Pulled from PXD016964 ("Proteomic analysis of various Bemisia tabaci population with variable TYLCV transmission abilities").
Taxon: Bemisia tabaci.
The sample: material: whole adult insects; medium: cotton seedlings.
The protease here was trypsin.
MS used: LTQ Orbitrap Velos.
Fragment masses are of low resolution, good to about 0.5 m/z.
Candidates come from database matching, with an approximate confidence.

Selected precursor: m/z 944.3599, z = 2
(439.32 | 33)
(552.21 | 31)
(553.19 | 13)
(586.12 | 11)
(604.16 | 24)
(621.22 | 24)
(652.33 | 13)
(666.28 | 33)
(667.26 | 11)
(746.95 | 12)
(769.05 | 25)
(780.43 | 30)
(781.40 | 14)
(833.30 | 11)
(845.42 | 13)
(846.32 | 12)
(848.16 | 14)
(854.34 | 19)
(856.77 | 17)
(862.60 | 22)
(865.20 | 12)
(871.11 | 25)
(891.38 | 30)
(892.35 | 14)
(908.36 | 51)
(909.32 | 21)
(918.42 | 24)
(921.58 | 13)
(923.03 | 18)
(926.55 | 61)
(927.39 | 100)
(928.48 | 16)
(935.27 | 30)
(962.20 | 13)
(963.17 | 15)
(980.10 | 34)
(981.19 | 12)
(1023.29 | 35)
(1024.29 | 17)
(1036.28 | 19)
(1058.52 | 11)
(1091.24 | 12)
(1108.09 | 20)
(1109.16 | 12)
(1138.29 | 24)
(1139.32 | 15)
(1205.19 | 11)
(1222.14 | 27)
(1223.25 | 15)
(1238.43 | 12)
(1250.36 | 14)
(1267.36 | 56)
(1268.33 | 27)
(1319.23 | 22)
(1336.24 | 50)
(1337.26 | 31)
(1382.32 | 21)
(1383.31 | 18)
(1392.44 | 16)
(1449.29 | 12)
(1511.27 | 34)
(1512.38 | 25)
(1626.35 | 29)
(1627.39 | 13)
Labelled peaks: y_5 at 621.22 | y_7 +DE at 865.20 | y_8 +D at 980.10 | y_9 +Q at 1108.09 | y_10 +N at 1222.14 | y_11 +N at 1336.24 | y_12 +I at 1449.29 | b_3 +YFQ at 439.32 | b_4 +I at 552.21 | b_5 +N at 666.28 | b_6 +N at 780.43 | b_7 +Q at 908.36 | b_8 +D at 1023.29 | b_9 +D at 1138.29 | b_10 +E at 1267.36 | b_11 +D at 1382.32 | b_12 +E at 1511.27 | b_13 +D at 1626.35 | y_7-NH3 at 848.16 | y_8-H2O at 962.20 | y_8-NH3 at 963.17 | y_9-NH3 at 1091.24 | y_10-NH3 at 1205.19 | y_11-NH3 at 1319.23 | b_10-NH3 at 1250.36 | precursor-H2O²⁺ at 935.27 | b_4 isotope at 553.19 | b_5 isotope at 667.26 | b_6 isotope at 781.40 | b_7 isotope at 909.32 | y_8 isotope at 981.19 | b_8 isotope at 1024.29 | y_9 isotope at 1109.16 | b_9 isotope at 1139.32 | y_10 isotope at 1223.25 | b_10 isotope at 1268.33 | y_11 isotope at 1337.26 | b_11 isotope at 1383.31 | b_12 isotope at 1512.38 | b_13 isotope at 1627.39
Putative peptide: YFQINNQDDEDEDNE (prob. 99%)
PTMs: none
Precursor error: -1.4 ppm
Share of listed intensity explained: 63%
Backbone bonds with an ion: 11 of 14
Source protein: Large ribosomal subunit protein eL22 (BEMITA_LOCUS810, A0A9N9ZZU3)
Location: 375-389
Taxon: Bemisia tabaci